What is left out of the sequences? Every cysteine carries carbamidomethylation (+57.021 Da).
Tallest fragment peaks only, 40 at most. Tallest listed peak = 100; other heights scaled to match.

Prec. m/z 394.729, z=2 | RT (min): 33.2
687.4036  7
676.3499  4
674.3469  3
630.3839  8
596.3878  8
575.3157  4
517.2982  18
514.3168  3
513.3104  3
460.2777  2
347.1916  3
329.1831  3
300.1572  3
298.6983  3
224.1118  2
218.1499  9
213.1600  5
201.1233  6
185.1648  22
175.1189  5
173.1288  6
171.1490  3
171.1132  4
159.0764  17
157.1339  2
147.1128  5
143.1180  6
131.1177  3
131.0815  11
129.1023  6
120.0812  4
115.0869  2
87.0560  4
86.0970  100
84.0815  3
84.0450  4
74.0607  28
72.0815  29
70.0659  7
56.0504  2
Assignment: TGLGLEAK
Conf.: 0.99
Could also be: none
Mods: none
Molecular formula: C34H61N9O12
Theoretical neutral mass: 787.4440 Da
Share of listed intensity explained: 66%
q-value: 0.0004
Precursor neutral mass: 787.443 Da
Order not shown by the fragments: none
Identified fragments:
| m/z | ion |
|---|---|
| 74.0607 | a1 |
| 84.0450 | E-H2O immonium |
| 84.0815 | K-NH3 immonium |
| 86.0970 | L/I immonium |
| 129.1023 | y1-H2O |
| 131.0815 | a2 |
| 143.1180 | internal-GL-CO |
| 147.1128 | y1 |
| 159.0764 | b2 |
| 171.1132 | internal-GL |
| 201.1233 | y2-NH3 |
| 218.1499 | y2 |
| 300.1572 | internal-GLE |
| 329.1831 | b4 |
| 347.1916 | y3 |
| 460.2777 | y4 |
| 517.2982 | y5 |
| 630.3839 | y6 |
| 687.4036 | y7 |

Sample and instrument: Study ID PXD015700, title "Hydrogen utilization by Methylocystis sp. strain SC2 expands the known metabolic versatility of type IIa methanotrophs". Source species: Methylocystis hydrogenophila. The sample: strain: SC2; material: cells. enzyme=trypsin. Acquired on Q Exactive.